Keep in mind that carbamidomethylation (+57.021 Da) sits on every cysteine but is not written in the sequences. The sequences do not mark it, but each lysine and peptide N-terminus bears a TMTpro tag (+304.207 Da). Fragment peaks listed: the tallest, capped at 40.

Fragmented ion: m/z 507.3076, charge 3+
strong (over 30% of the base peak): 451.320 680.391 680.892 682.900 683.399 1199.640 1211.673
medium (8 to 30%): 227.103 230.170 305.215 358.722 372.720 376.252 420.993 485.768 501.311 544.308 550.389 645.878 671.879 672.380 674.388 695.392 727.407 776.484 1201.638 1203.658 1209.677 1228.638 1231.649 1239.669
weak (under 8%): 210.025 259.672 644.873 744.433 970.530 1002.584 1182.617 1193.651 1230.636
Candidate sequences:
- GRPEPEVK	99%
Modifications: only the fixed ones
Monoisotopic mass: 1518.9015 Da
Error: -0.4 ppm
Bond coverage: 4 of 7
Source protein: Titin (Ttn, A2ASS6)
Location: 26922-26929
Order not fixed by the main ion series: G1-R2, P3-E4, P5-E6
Peak annotations:
ion	m/z
b2++	259.672
intact tag	305.215
b4++	372.720
y1	451.320
b6++	485.768
y2	550.389
b4-NH3	727.407
b4	744.433
y4	776.484
b6	970.530
y6	1002.584

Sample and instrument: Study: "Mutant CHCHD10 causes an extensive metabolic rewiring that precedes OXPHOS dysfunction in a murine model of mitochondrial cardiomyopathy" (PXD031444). The sample was taken from Mus musculus. Recorded for this sample: material: heart. The protein sample was treated with trypsin for digestion. Instrument = Orbitrap Fusion Lumos; fragmentation = HCD.